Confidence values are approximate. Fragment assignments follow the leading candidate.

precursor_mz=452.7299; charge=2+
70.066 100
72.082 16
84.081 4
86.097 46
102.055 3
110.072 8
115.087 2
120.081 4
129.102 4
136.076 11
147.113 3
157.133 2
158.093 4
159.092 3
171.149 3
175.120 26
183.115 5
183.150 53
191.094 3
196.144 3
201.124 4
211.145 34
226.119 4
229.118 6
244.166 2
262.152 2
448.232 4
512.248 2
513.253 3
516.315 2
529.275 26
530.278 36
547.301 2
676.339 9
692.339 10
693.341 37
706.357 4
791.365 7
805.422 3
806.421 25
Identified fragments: 72.08 is imm. V; 86.10 is imm. L/I; 102.06 is imm. E; 158.09 is y1-NH3; 159.09 is imm. W; 175.12 is y1; 201.12 is a2; 229.12 is b2; 262.15 is y2; 448.23 is y3; 530.28 is y4-NH3; 547.30 is y4; 676.34 is y5; 791.37 is y6
Top candidate: LDEVWSR - 99%
Modifications: none; Elemental formula: C40H61N11O13; Calculated monoisotopic mass: 903.4450 Da; Error: +0.2 ppm; Explained intensity: 32%; Taxon: Streptomyces rimosus; Measured neutral mass: 903.445 Da; Residues the ladder does not order: none

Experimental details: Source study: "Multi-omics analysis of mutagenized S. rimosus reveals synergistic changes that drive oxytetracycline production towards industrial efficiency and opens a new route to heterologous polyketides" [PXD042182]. Material from Streptomyces rimosus subsp. rimosus was analysed. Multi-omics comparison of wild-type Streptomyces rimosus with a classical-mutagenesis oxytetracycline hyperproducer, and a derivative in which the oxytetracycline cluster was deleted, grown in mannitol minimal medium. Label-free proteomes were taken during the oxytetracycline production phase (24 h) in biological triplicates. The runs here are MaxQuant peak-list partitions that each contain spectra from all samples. Glass-bead lysis in ammonium bicarbonate, trifluoroethanol, DTT/iodoacetamide, trypsin digestion, SepPak cleanup; nanoLC C18 67 min gradient on Q Exactive Plus, data-dependent top 10 HCD; MaxQuant label-free quantification. The sample: material: cells. Enzyme: trypsin. These are deconvoluted peaks, so an ion of higher charge, the precursor included, can appear at its 1+ m/z.